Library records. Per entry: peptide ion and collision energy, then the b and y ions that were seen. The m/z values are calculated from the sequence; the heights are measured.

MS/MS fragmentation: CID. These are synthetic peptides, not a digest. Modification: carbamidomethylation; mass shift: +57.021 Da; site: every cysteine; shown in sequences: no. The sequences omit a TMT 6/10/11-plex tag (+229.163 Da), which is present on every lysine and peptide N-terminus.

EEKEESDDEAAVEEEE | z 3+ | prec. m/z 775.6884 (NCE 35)
277.1030 20 y2+
406.1456 20 y3+
487.7816 30 b4++
488.2554 20 b2+
535.1882 100 y4+
552.3029 30 b5++
634.2567 60 y5+
653.3323 100 b7++
705.2938 40 y6+
710.8458 270 b8++
810.8857 140 b10++
845.5133 20 b3+
846.4042 290 b11++
895.9385 999 b12++
919.4048 20 y14++
960.4597 330 b13++
1024.9811 250 b14++
1089.5023 100 b15++

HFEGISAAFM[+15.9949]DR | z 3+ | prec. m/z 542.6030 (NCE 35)
175.1190 70 y1+
219.0943 10 y3++
257.6524 30 b2++
290.1459 60 y2+
292.6285 40 y4++
322.1737 130 b3++
328.1471 90 y5++
350.6844 330 b4++
363.6656 40 y6++
367.2291 80 b1+
407.2265 709 b5++
437.1813 150 y3+
450.7425 579 b6++
463.7237 100 y8++
486.2610 539 b7++
492.2344 40 y9++
514.2975 140 b2+
521.7796 999 b8++
584.2497 789 y4+
595.3138 80 b9++
630.2899 20 y11++
643.3401 110 b3+
655.2868 709 y5+
668.8315 220 b10++
700.3616 290 b4+
726.3239 490 y6+
813.4457 809 b5+
900.4777 30 b6+
926.4400 140 y8+
971.5148 10 b7+
983.4615 30 y9+
1042.5519 20 b8+

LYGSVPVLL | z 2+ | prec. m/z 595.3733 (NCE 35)
245.1860 98 y2+
441.3072 823 y4+
540.3755 20 y5+
749.4395 999 b5+
945.5607 353 b7+
1058.6448 20 b8+

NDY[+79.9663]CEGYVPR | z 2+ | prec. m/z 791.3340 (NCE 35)
272.1717 549 y2+
344.2131 150 b1+
371.2401 220 y3+
459.2401 609 b2+
534.3035 120 y4+
562.2175 10 y8++
591.3250 949 y5+
619.7310 10 y9++
702.2697 150 b3+
720.3675 120 y6+
862.3004 100 b4+
880.3982 80 y7+
991.3430 619 b5+
1048.3645 240 b6+
1123.4279 569 y8+
1211.4277 480 b7+
1238.4547 150 y9+
1310.4962 999 b8+
1407.5490 110 b9+

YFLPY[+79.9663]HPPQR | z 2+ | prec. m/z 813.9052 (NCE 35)
303.1775 20 y2+
393.2336 220 b1+
400.2303 50 y3+
487.7158 20 y7++
497.2831 509 y4+
540.3019 569 b2+
544.2579 20 y8++
565.7673 20 b6++
614.2937 20 b7++
617.7921 20 y9++
634.3420 110 y5+
653.3860 849 b3+
662.8201 10 b8++
726.8494 50 b9++
750.4388 130 b4+
877.3716 50 y6+
974.4244 999 y7+
993.4684 50 b5+
1087.5084 320 y8+
1130.5273 380 b6+
1227.5801 20 b7+
1234.5769 200 y9+
1324.6329 10 b8+
1452.6914 70 b9+

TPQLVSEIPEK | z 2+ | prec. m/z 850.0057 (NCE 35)
331.2179 200 b1+
376.2757 200 y1+
505.3183 20 y2+
515.8027 10 y7++
556.3292 80 b3+
602.3711 999 y3+
636.3741 20 y9++
669.4133 180 b4+
715.4551 250 y4+
768.4817 270 b5+
855.5137 30 b6+
931.5298 370 y6+
984.5563 300 b7+
1030.5981 170 y7+
1097.6404 410 b8+
1143.6823 70 y8+
1271.7408 10 y9+
1323.7357 80 b10+
1368.7936 420 y10+

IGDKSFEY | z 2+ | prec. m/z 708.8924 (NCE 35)
343.2543 100 b1+
400.2757 40 b2+
436.7839 100 b4++
480.2999 120 b5++
509.2581 10 y6++
515.3027 779 b3+
545.2242 30 y4+
553.8342 280 b6++
618.3555 999 b7++
902.4821 699 y5+
1017.5090 30 y6+
1074.5305 260 y7+
1106.6610 10 b6+

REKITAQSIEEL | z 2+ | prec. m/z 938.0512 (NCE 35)
386.2713 20 b1+
515.3139 40 b2+
579.3740 50 b6++
643.4033 210 b7++
686.9193 220 b8++
743.4613 260 b9++
745.4192 10 y11++
789.3989 20 y7+
807.9826 649 b10++
872.5718 999 b3+
985.6559 40 b4+
1086.7035 50 b5+
1157.7407 40 b6+
1285.7992 50 b7+
1360.7885 40 y10+
1485.9153 30 b9+
1489.8311 20 y11+
1614.9579 10 b10+

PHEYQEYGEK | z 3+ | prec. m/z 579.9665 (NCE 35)
297.1659 30 b3++
363.2052 40 y4++
376.2757 170 y1+
378.6975 70 b4++
442.7268 300 b5++
464.2819 60 b2+
491.7558 20 y6++
505.3183 140 y2+
507.2481 999 b6++
562.3398 539 y3+
588.7798 150 b7++
593.3245 100 b3+
617.2905 200 b8++
681.8118 180 b9++
725.4031 300 y4+
756.3878 130 b4+
854.4457 100 y5+
884.4464 50 b5+
982.5043 10 y6+
1013.4890 50 b6+

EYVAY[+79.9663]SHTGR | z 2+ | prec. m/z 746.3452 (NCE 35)
232.1404 110 y2+
333.1881 200 y3+
359.2128 889 b1+
400.6580 100 y6++
436.1765 40 y7++
470.2470 180 y4+
522.2761 819 b2+
557.2791 290 y5+
567.2424 30 y9++
580.2548 130 b7++
621.3445 999 b3+
630.7786 270 b8++
659.2894 280 b9++
692.3817 829 b4+
800.3087 180 y6+
871.3458 669 y7+
935.4113 240 b5+
970.4142 619 y8+
1022.4434 150 b6+
1133.4775 719 y9+
1159.5022 160 b7+
1260.5499 80 b8+
1317.5714 250 b9+

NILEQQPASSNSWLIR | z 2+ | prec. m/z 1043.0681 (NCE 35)
344.2131 120 b1+
401.2871 30 y3+
457.2972 170 b2+
570.3813 230 b3+
587.3664 20 y4+
674.3984 40 y5+
699.4238 290 b4+
788.4413 50 y6+
814.9232 10 y14++
827.4824 290 b5+
875.4734 80 y7+
955.5410 599 b6+
962.5054 110 y8+
1033.5425 50 y9+
1052.5938 10 b7+
1123.6309 60 b8+
1130.5953 999 y10+
1210.6630 40 b9+
1258.6538 170 y11+
1297.6949 10 b10+
1386.7124 200 y12+
1411.7379 30 b11+
1498.7699 60 b12+
1515.7550 170 y13+
1628.8391 150 y14+
1684.8492 20 b13+
1741.9232 50 y15+
1797.9332 30 b14+
1911.0173 60 b15+

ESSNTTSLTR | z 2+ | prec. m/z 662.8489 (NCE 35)
276.1666 70 y2+
359.2128 549 b1+
389.2507 80 y3+
440.2302 10 y8++
446.2448 220 b2+
476.2827 130 y4+
483.7462 10 y9++
533.2769 160 b3+
577.3304 170 y5+
647.3198 729 b4+
678.3781 150 y6+
748.3675 340 b5+
792.4210 140 y7+
849.4152 390 b6+
879.4531 340 y8+
936.4471 490 b7+
966.4850 999 y9+
1049.5312 330 b8+
1150.5789 470 b9+

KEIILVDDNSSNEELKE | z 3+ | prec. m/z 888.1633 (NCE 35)
358.7390 422 b2++
415.2810 422 b3++
471.8231 733 b4++
505.3183 400 y2+
528.3651 777 b5++
577.8993 555 b6++
582.8009 22 y8++
587.4281 111 b1+
618.4024 422 y3+
635.4128 999 b7++
639.8224 22 y9++
692.9262 932 b8++
716.4707 111 b2+
747.4450 488 y4+
749.9477 533 b9++
793.4637 622 b10++
804.3835 44 y12++
829.5547 244 b3+
836.9797 266 b11++
860.9255 67 y13++
876.4876 355 y5+
894.0012 178 b12++
942.6389 244 b4+
958.5225 600 b13++
974.0096 67 y15++
990.5305 333 y6+
1023.0438 711 b14++
1038.5309 22 y16++
1055.7229 244 b5+
1077.5625 466 y7+
1079.5858 533 b15++
1154.7913 178 b6+
1164.5946 266 y8+
1269.8182 111 b7+
1278.6375 311 y9+
1384.8452 89 b8+
1393.6644 266 y10+
1498.8881 44 b9+
1508.6914 244 y11+
1607.7598 89 y12+
1720.8439 44 y13+